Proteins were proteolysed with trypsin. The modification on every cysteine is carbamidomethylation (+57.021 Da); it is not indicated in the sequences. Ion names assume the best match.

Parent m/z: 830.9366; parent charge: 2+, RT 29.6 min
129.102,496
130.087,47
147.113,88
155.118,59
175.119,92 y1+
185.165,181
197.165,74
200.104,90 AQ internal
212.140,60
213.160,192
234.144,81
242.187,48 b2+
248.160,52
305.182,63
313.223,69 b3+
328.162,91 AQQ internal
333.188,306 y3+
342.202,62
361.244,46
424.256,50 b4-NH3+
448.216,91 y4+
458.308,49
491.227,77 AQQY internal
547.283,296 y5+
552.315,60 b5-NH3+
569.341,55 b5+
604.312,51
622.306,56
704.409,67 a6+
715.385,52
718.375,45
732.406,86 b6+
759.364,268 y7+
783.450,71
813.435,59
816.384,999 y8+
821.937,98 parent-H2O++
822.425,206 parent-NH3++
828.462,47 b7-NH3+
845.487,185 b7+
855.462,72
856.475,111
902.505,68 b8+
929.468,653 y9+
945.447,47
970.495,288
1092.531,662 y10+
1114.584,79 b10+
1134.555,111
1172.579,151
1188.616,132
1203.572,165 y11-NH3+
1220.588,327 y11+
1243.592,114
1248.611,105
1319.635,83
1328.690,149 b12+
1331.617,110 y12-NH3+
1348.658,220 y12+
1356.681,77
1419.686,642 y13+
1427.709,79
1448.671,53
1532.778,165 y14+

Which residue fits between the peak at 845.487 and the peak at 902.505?
The peaks are 57.018 apart, matching glycine (G) with residue mass 57.021.

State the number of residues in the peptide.
A total of 15 residues.

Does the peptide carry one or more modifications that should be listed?
None.

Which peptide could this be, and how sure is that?
KIAQQYLGPDVDSAR
Confidence: almost certain, 99%